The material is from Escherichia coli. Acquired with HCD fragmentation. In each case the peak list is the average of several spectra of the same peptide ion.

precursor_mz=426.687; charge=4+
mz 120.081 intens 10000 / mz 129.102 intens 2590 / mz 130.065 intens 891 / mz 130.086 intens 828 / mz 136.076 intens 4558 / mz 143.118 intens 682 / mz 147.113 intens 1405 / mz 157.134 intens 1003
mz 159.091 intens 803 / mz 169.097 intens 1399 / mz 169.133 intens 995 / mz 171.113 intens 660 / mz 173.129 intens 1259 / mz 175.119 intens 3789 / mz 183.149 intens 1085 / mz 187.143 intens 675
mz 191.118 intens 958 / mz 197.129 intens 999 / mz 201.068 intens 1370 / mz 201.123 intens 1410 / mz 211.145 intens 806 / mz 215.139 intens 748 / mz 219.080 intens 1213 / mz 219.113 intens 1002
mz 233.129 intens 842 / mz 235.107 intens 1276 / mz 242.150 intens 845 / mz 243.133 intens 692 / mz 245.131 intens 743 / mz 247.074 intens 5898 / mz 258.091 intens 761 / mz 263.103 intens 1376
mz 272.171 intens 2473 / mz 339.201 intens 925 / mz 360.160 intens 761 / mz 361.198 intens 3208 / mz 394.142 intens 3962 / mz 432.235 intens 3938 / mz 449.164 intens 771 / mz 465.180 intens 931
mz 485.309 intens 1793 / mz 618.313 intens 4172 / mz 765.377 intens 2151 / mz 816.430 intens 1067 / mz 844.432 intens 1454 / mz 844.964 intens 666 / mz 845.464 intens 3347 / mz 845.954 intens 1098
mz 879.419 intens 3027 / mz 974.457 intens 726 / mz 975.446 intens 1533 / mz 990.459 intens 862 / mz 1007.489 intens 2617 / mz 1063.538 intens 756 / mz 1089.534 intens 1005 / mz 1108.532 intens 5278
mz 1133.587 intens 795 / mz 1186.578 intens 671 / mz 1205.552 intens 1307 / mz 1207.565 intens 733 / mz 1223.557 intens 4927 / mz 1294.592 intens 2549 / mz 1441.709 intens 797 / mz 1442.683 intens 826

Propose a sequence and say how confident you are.
M[Oxidation]DFADTQNFWAWR
Probability correct: 0.99

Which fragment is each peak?
120.081 -> F immonium; 1108.532 -> y8; 1223.557 -> y9; 618.313 -> y4; 432.235 -> y3; 175.119 -> y1; 361.198 -> y2; 879.419 -> y6; 1007.489 -> y7; 1294.592 -> y10; 765.377 -> y5; 263.103 -> internal DF; 1205.552 -> y9-H2O; 235.107 -> internal DF-CO; 219.113 -> internal FA; 191.118 -> internal FA-CO; 990.459 -> y7-NH3; 159.091 -> W immonium; 449.164 -> internal DFAD

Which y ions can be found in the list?
y1, y2, y3, y4, y5, y6, y7, y8, y9 and y10.